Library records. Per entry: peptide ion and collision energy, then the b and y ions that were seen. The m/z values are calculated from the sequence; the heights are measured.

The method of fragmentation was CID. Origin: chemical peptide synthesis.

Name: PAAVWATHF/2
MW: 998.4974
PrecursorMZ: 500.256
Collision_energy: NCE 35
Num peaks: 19
166.086 10 y1
169.097 240 b2
240.134 420 b3
303.145 130 y2
331.158 10 y5^2+
339.203 400 b4
380.692 20 y6^2+
404.193 260 y3
416.211 20 y7^2+
417.716 370 b8^2+
475.230 330 y4
525.282 130 b5
596.319 100 b6
661.309 999 y5
697.367 80 b7
760.378 300 y6
831.415 759 y7
834.426 60 b8
902.452 190 y8

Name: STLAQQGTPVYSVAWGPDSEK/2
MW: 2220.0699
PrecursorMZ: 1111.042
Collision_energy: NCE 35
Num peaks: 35
363.187 30 y3
373.208 20 b4
478.214 10 y4
501.267 30 b5
575.267 90 y5
629.325 50 b6
632.289 609 y6
669.322 20 y12^2+
686.347 20 b7
717.849 20 y13^2+
787.394 130 b8
818.368 400 y7
860.912 10 y16^2+
889.405 529 y8
924.942 80 y17^2+
960.460 60 y18^2+
983.516 80 b10
988.473 110 y9
1017.002 50 y19^2+
1067.526 20 y20^2+
1075.505 300 y10
1146.579 60 b11
1233.611 30 b12
1238.569 340 y11
1332.679 90 b13
1337.637 20 y12
1403.717 100 b14
1434.690 999 y13
1535.738 100 y14
1589.796 170 b15
1592.759 250 y15
1646.817 30 b16
1720.818 80 y16
1848.876 10 y17
1858.897 10 b18

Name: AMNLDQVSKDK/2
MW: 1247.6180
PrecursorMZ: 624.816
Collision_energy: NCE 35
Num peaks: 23
203.085 70 b2
262.140 170 y2
317.128 250 b3
390.235 80 y3
410.214 20 y7^2+
430.212 110 b4
466.756 80 y8^2+
477.267 420 y4
494.250 20 b9^2+
523.777 999 y9^2+
545.239 230 b5
551.763 20 b10^2+
576.335 220 y5
589.298 420 y10^2+
673.297 90 b6
704.394 509 y6
772.366 110 b7
819.421 939 y7
859.398 50 b8
932.505 390 y8
987.493 40 b9
1046.548 509 y9
1102.520 270 b10

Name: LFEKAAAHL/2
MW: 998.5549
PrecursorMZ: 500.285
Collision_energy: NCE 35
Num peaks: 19
261.160 270 b2
269.161 90 y2
295.171 10 b5^2+
305.687 20 y6^2+
340.198 80 y3
370.208 90 y7^2+
390.202 80 b3
411.235 110 y4
434.737 909 b8^2+
443.743 999 y8^2+
482.272 769 y5
518.297 40 b4
589.334 60 b5
610.367 220 y6
660.372 70 b6
731.409 140 b7
739.410 519 y7
868.468 50 b8
886.478 40 y8

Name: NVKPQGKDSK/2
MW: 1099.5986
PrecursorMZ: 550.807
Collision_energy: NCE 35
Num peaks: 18
214.119 60 b2
234.145 250 y2
342.214 20 b3
349.172 60 y3
434.238 10 b8^2+
439.266 10 b4
444.251 210 y8^2+
477.267 30 y4
493.785 60 y9^2+
534.288 60 y5
567.325 20 b5
624.346 10 b6
662.347 20 y6
752.441 60 b7
759.400 999 y7
867.468 340 b8
887.495 190 y8
954.500 50 b9